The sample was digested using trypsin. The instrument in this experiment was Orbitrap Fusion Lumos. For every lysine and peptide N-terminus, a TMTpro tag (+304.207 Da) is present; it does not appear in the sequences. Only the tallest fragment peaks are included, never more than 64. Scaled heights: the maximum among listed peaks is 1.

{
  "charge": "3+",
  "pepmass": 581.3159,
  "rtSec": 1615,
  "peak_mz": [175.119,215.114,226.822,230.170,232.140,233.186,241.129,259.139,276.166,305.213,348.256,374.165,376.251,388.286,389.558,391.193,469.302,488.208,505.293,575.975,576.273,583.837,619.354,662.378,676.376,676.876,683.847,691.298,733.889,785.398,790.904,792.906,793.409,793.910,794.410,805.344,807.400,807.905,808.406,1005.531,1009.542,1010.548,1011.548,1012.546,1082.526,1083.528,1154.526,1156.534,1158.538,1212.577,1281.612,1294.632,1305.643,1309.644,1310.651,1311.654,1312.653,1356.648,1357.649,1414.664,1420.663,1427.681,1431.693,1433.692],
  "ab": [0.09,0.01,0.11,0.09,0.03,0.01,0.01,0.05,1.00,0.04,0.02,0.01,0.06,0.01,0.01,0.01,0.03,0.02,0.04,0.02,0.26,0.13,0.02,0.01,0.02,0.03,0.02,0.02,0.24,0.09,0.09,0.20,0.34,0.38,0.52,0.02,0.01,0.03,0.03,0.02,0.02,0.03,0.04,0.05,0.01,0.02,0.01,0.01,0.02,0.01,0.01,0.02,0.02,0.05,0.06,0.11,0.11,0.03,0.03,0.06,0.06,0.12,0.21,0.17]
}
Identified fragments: y(1) +R = 175.119, y(2) +T = 276.166, y(3) +D = 391.193, y(5) +AN = 576.273, y(6) +D = 691.298, y(7) +N = 805.344, y(9)²⁺ +EK = 683.847, b(1) +A = 376.251, b(2) +E = 505.293, b(3)²⁺ +K = 469.302, b(5)²⁺ +ND = 583.837, b(6)²⁺ +A = 619.354, b(7)²⁺ +N = 676.376, b(8)²⁺ +D = 733.889, y(2)-NH3 = 259.139, y(3)-NH3 = 374.165, y(4)-NH3 = 488.208, a(1) = 348.256, internal KND = 662.378, tag ion = 305.213, b(7)²⁺ iso1 = 676.876
Best candidate: AEKNDANDTR
Estimated confidence: 99%
Modified residues: only the fixed ones; Molecular formula: C59[13C]14H122N18[15N]4O26; Calculated mass: 1740.9252 Da; Error: +0.4 ppm; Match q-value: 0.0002